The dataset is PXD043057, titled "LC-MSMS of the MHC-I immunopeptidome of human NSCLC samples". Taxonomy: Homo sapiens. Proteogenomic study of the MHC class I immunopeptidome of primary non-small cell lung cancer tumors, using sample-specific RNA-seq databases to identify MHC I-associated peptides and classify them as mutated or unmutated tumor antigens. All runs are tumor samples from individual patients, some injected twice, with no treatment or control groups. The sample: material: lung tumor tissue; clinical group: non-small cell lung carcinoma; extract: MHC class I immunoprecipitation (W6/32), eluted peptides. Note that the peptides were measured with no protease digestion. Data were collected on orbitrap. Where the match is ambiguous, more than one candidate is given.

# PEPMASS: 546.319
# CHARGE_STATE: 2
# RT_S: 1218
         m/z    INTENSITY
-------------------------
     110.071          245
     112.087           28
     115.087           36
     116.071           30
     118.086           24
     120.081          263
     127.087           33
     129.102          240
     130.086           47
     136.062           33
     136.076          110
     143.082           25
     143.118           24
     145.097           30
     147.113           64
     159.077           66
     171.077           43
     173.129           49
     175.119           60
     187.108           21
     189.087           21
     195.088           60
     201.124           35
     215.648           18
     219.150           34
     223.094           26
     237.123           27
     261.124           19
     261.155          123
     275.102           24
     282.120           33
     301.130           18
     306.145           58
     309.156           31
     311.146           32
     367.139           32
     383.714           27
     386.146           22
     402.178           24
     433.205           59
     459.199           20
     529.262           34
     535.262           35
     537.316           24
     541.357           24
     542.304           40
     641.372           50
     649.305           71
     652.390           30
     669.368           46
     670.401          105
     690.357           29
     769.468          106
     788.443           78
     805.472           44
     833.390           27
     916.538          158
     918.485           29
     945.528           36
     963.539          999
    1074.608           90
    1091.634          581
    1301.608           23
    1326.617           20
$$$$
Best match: SAFVERVRK [0.98]
Monoisotopic mass: 1090.6247 Da
Matched intensity: 37%
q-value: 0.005
Residues the ladder does not order: S1-A2, V4-R6, V7-R8
Peak annotations: imm. R-NH3 at 112.09; imm. F at 120.08; y1-H2O at 129.10; y1-NH3 at 130.09; y1 at 147.11; b2 at 159.08; b3 at 306.15; precursor-H2O 2+ at 537.32; y4-NH3 at 541.36; y5-NH3 at 670.40; b6 at 690.36; y6-NH3 at 769.47; y7-NH3 at 916.54; b8 at 945.53; precursor at 1091.63